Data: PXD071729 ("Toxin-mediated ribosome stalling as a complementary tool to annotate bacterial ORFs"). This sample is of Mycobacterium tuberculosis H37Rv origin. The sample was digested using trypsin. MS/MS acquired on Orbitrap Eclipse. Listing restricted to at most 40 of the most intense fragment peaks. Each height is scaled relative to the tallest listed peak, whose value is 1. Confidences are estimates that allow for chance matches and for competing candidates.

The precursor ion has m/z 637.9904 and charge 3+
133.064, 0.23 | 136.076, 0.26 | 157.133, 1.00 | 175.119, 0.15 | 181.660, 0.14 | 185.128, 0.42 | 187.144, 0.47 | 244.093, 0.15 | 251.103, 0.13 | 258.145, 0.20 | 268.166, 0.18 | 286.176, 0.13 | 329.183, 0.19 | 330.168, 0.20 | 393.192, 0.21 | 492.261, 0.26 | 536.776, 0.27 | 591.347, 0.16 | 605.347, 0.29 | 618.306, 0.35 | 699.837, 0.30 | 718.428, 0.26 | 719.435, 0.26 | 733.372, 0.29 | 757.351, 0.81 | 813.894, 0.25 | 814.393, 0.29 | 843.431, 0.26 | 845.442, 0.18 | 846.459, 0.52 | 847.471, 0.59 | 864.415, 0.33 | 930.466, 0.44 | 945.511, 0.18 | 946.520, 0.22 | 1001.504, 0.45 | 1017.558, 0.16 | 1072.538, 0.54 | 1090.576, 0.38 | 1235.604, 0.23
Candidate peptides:
1. ALTIDYYAASHDTLTTR	0.90
Monoisotopic mass: 1910.9374 Da
Precursor mass error: +6.3 ppm
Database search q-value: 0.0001
Source protein: Protein PafC (pafC, P9WIL9)
Organism: Mycobacterium tuberculosis
Neutral mass: 1910.949 Da
Peak annotations:
133.064, 0.23 [unknown] | 136.076, 0.26 [imm(Y)] | 157.133, 1.00 [a2] | 175.119, 0.15 [y1] | 181.660, 0.14 [unknown] | 185.128, 0.42 [b2] | 187.144, 0.47 [unknown] | 244.093, 0.15 [unknown] | 251.103, 0.13 [unknown] | 258.145, 0.20 [unknown] | 268.166, 0.18 [b3-H2O] | 286.176, 0.13 [b3] | 329.183, 0.19 [unknown] | 330.168, 0.20 [TID internal] | 393.192, 0.21 [unknown] | 492.261, 0.26 [unknown] | 536.776, 0.27 [y10(2+)] | 591.347, 0.16 [y5] | 605.347, 0.29 [unknown] | 618.306, 0.35 [y11(2+)] | 699.837, 0.30 [y12(2+)] | 718.428, 0.26 [unknown] | 719.435, 0.26 [unknown] | 733.372, 0.29 [unknown] | 757.351, 0.81 [y13(2+)] | 813.894, 0.25 [y14(2+)] | 814.393, 0.29 [y14(2+) isotope] | 843.431, 0.26 [y7] | 845.442, 0.18 [unknown] | 846.459, 0.52 [unknown] | 847.471, 0.59 [unknown] | 864.415, 0.33 [y15(2+)] | 930.466, 0.44 [y8] | 945.511, 0.18 [unknown] | 946.520, 0.22 [unknown] | 1001.504, 0.45 [y9] | 1017.558, 0.16 [unknown] | 1072.538, 0.54 [y10] | 1090.576, 0.38 [unknown] | 1235.604, 0.23 [y11]
Apparently also in the isolation window: ALDQQLIVMSR (2+), giving y3 393.19, y4 492.26, y5 605.35, y6 718.43